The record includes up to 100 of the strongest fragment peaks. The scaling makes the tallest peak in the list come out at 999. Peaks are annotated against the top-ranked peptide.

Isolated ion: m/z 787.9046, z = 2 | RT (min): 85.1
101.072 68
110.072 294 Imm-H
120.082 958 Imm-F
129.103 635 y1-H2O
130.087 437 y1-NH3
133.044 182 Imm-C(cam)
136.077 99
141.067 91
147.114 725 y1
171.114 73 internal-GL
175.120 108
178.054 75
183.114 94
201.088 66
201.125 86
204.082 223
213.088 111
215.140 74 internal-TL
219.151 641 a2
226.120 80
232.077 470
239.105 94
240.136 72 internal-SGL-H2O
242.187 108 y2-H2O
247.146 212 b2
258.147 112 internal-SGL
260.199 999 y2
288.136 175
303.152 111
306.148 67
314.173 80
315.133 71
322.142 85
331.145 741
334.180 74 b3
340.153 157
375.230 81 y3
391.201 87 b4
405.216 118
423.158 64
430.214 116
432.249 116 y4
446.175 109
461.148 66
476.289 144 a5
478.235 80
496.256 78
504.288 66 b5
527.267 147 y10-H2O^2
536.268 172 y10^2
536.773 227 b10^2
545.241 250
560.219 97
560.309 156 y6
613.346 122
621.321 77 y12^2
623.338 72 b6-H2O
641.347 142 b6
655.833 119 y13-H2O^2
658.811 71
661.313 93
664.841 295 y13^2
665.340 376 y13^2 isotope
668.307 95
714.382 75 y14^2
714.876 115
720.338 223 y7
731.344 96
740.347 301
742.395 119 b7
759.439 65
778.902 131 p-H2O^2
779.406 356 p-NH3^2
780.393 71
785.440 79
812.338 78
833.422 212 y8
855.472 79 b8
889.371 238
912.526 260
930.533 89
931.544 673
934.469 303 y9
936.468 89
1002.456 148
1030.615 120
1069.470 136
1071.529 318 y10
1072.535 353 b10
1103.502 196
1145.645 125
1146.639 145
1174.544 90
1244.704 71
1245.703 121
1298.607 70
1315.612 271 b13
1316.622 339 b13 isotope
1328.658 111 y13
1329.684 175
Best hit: FVSGLHTLC(cam)GAGDIK (confidence 90%)
Modified residues: carbamidomethylation on C9 | Share of listed intensity explained: 57% | Protein match: Homogentisate 1,2-dioxygenase (HGD, Q93099) | Protein positions: 112-126 | Observed mass: 1573.795 Da
Further peaks fit a co-eluting peptide: C(cam)AVVDVPFGGAKAGVK (2+, m/z 787.93): b2 232.077, b3 331.145, b4 430.214, b5 545.241, y10 931.544, y11 1030.615, y12 1145.645, y13 1244.704

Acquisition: The sample analysed here came from Homo sapiens. Sample details: method: Q Exactive, LC-MS/MS. The data were collected using HCD fragmentation.